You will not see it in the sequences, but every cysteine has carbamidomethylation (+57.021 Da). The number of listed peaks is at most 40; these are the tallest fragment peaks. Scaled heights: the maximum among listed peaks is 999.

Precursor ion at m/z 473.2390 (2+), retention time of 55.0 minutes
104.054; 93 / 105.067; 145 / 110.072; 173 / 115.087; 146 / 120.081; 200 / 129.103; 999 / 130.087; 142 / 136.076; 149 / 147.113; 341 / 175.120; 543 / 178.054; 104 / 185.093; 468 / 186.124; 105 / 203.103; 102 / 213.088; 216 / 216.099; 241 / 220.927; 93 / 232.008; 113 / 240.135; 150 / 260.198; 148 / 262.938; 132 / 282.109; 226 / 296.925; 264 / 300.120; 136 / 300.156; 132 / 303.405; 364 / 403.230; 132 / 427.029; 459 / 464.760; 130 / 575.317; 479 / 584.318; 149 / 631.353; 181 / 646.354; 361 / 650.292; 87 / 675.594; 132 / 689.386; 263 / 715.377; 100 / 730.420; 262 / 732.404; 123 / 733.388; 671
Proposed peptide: DPSATALDR
Confidence in the match: confident
Elemental formula: C38H64N12O16
Theoretical neutral mass: 944.4563 Da
Precursor mass error: +7.5 ppm
Explained intensity: 37%
Bonds covered: 5 of 8
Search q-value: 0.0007
Protein: GH08677p (nmd, Q9VL02)
Taxon: Drosophila melanogaster
Observed mass: 944.463 Da
Order not fixed by the main ion series: D1-P2, T5-A6, L7-D8
Peak annotations:
175.120,y_1
185.093,a_2
213.088,b_2
282.109,b_3-H2O
300.120,b_3
300.156,internal-ALD
403.230,y_3
575.317,y_5
646.354,y_6
715.377,y_7-H2O
733.388,y_7

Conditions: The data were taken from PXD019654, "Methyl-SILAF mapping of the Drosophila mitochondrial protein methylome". The biological material was derived from Drosophila melanogaster. Protease used: trypsin. The peptide ions were fragmented by HCD.